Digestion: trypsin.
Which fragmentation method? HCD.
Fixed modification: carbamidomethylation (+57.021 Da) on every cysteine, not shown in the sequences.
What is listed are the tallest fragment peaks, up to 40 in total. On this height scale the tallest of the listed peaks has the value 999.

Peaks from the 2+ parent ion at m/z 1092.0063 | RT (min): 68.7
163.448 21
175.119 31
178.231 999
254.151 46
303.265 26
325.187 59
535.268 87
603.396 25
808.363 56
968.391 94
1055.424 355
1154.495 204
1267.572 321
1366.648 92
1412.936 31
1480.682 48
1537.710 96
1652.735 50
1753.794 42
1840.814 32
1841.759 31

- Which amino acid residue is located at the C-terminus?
  R = arginine.

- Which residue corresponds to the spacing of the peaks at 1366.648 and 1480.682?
  The two peaks differ by 114.034; this matches asparagine (N), residue mass 114.043.

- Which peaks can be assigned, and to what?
  - 175.119: y1
- 535.268: y4
- 808.363: y7
- 968.391: y8
- 1055.424: y9
- 1154.495: y10
- 1267.572: y11
- 1366.648: y12
- 1480.682: y13
- 1537.710: y14
- 1652.735: y15
- 1753.794: y16
- 1840.814: y17
- 254.151: b3-H2O
- 325.187: b4-H2O

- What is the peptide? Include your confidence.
  - GLTASTDGNVLVSCGTDCTVR	confident, 99%

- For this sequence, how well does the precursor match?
  Using the theoretical m/z of 1092.0070, one obtains an error of -0.6 ppm.